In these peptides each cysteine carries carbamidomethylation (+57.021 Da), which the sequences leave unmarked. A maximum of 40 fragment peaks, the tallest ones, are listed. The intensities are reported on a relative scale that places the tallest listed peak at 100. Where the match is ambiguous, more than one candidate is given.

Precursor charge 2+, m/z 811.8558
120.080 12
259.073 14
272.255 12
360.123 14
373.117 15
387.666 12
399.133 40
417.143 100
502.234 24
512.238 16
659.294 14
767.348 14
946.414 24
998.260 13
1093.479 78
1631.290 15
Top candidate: [Gln->pyro-Glu]-QM[Oxidation]TGIFTADFYDSK (prob. 99%)
Elemental formula: C73H103N15O25S; Mass error: +0.0 ppm; Intensity explained: 75%; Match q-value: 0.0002; Protein: Oxidoreductase (SAMN05444388_102333, A0A1M5J1H7); Position in protein: 240-253; Taxon: Flavobacterium johnsoniae; Precursor neutral mass: 1621.697 Da; Order not fixed by the main ion series: Q1-M2, T7-D9, Y11-K14
Matched peaks: F immonium at 120.08, b2 at 259.07, b3 at 360.12, b4-H2O at 399.13, b4 at 417.14, y4 at 512.24, y5 at 659.29, y8 at 946.41, y9 at 1093.48

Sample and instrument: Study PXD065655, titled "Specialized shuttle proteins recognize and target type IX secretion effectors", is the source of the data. The sample was sourced from Flavobacterium johnsoniae. Conditions of this sample: strain: CJ1827 (streptomycin-resistant derivative of ATCC 17061); material: cell lysate; medium: Casitone Yeast Extract (CYE); extract: anti-GFP co-immunoprecipitation after DSSO cross-linking. Proteolytic enzyme: trypsin. Data were collected on Q Exactive Plus. The software merged each recognised isotope cluster into one peak at charge 1.